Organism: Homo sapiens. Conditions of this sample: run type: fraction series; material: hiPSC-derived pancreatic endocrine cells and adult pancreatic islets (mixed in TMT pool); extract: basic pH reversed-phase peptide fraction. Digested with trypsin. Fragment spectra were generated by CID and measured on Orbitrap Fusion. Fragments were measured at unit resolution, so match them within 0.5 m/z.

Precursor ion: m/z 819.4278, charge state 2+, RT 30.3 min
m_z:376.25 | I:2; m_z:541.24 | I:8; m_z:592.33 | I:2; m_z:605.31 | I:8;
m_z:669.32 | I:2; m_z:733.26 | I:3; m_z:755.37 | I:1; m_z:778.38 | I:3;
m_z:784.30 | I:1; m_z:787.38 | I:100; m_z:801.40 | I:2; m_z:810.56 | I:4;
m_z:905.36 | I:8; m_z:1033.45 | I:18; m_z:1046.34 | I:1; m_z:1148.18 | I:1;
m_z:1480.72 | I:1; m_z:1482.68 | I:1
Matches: {"(+229.16)-LM(+15.99)DGAPSESEK(+229.16)": "firm"}
Modified residues: a TMT 6/10/11-plex tag on the N-terminus, oxidation on M2 and a TMT 6/10/11-plex tag on K11
Precursor mass error: +1.6 ppm
Bonds covered: 4 of 10
From protein: Histone-lysine N-methyltransferase SMYD3 (SMYD3, Q9H7B4)
Residues whose order the peaks leave open: L1-D3, G4-A5, P6-E8, S9-E10
Assignments:
m/z 376.25: y1
m/z 592.33: y3
m/z 905.36: y6
m/z 1033.45: y8
m/z 605.31: b3
m/z 733.26: b5
m/z 1046.34: b8
m/z 810.56: prec-18^2